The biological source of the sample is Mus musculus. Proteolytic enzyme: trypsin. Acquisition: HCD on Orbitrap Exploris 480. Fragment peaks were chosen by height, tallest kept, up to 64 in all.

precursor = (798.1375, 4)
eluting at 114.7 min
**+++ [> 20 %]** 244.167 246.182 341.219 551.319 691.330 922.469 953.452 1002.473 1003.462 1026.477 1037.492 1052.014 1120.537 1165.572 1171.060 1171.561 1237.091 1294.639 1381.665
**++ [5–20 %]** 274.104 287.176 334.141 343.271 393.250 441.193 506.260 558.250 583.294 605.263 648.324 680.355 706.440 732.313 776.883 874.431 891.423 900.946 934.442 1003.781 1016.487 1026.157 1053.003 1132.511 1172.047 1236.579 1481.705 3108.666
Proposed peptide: LAFGESLMTHAMTFTAVSEKDNQEGTFVK
Confidence: 99%
Elemental formula: C140H217N35O46S2
Calculated monoisotopic mass: 3188.5158 Da
Mass error: +1.6 ppm
Explained intensity: 60%
Backbone bonds with an ion: 19 of 28
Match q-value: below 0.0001
From protein: Bleomycin hydrolase (Blmh, Q8R016)
Position in protein: 363-391
Precursor neutral mass: 3188.521 Da
Residues the ladder does not order: S6-L7, M12-V17, N22-Q23, G25-T26, V28-K29
Labelled peaks: 246.18 y2+, 274.10 internal GES, 334.14 internal FGE, 393.25 y3+, 441.19 internal MTHA, 551.32 y5+, 583.29 y10++, 680.36 y6+, 691.33 y12++, 891.42 y24+++, 922.47 y8+, 934.44 y25+++, 953.45 y26+++, 1002.47 y27+++, 1016.49 y18++, 1026.16 y28+++, 1037.49 y9+, 1052.01 y19++, 1120.54 y20++, 1165.57 y10+, 1171.06 y21++, 1171.56 y21++ iso1, 1236.58 y22++, 1237.09 y22++ iso1, 1294.64 y11+, 1381.67 y12+